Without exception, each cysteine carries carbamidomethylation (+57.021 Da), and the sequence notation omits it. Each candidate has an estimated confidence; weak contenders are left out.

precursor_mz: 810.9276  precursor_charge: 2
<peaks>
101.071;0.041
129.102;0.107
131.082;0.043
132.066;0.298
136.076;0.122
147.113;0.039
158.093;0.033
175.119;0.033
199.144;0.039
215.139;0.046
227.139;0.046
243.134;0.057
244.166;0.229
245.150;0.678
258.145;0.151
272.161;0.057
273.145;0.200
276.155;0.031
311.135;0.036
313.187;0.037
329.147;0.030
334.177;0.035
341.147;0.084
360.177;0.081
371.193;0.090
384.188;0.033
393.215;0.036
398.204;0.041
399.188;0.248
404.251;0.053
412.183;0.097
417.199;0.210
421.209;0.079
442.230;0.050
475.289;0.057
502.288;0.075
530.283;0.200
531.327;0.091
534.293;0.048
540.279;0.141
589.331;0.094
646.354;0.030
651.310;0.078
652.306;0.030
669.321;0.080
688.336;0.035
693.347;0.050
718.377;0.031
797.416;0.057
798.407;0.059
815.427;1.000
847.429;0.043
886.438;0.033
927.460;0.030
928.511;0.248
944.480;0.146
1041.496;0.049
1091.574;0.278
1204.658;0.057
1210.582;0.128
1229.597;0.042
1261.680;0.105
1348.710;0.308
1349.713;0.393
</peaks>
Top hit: no peptide assigned
Neutral mass: 1619.841 Da

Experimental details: The sample was sourced from Borreliella burgdorferi. Sample conditions: run type: fraction series; strain: B31-5A4; extract: total proteome, high pH reversed-phase fractionation; fraction: fraction 1.